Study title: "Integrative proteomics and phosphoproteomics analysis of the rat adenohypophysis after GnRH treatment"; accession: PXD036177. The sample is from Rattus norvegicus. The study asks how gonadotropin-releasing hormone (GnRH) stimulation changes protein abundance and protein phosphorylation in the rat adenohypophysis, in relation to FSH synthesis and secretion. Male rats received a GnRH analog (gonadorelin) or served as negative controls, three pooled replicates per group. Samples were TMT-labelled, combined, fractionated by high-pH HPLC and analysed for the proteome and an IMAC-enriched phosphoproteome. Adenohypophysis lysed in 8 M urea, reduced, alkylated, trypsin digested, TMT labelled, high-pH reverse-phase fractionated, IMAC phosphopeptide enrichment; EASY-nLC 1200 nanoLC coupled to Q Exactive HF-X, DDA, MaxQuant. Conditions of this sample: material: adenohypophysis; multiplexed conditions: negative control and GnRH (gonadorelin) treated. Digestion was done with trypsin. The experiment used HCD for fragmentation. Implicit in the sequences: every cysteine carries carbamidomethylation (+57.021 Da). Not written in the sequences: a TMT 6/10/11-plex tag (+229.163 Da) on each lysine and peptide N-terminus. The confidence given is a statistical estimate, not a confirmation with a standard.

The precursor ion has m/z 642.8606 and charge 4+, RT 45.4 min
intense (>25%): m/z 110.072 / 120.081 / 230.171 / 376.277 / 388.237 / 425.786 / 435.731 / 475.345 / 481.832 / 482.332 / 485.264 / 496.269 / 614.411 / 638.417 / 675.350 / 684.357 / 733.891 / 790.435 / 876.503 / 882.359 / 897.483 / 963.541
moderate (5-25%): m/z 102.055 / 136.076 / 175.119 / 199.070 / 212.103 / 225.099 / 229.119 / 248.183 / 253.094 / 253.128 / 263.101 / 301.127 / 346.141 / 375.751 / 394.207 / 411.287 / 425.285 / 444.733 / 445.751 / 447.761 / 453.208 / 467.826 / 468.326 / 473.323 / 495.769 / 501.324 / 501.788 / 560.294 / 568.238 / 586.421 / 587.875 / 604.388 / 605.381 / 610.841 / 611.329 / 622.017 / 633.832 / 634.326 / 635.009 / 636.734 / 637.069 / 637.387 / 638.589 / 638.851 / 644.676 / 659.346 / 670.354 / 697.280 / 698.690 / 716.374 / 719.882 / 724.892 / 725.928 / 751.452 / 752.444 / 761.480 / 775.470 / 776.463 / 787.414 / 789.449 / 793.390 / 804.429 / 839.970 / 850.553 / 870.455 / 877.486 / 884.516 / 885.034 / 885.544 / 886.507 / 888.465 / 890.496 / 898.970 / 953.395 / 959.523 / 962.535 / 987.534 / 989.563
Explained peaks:
y1+ +K: 376.277
y2+ +V: 475.345
y4+ +HY: 775.470
y4++: 388.237
y5+ +D: 890.496
y5++: 445.751
y6+ +V: 989.563
y12++: 789.449
b3+ +CKE: 876.503
b4++ +N(deam): 496.269
b6++ +GA: 560.294
b7++ +F: 633.832
b8++ +T: 684.357
b9++ +V: 733.891
b10++ +L: 790.435
b11++ +V: 839.970
b12++ +D: 897.483
b8-H2O++: 675.350
b9-H2O++: 724.892
int(DH-CO): 225.099
int(DH): 253.094
immonium E: 102.055
immonium H: 110.072
immonium F: 120.081
immonium Y: 136.076
whole tag: 230.171
Rank 1: CKEN(deam)GAFTVLVDHYVK
Reliability: 98%
Chemical formula: C108[13C]12H189N24[15N]3O32S
Explained intensity: 48%
Protein match: Isoleucine--tRNA ligase, cytoplasmic (Iars1, F1LS86)
Residues: 299-314
Protein's organism: Rattus norvegicus
Observed mass: 2567.413 Da
Residues the ladder does not order: C1-E3, G5-A6, H13-Y14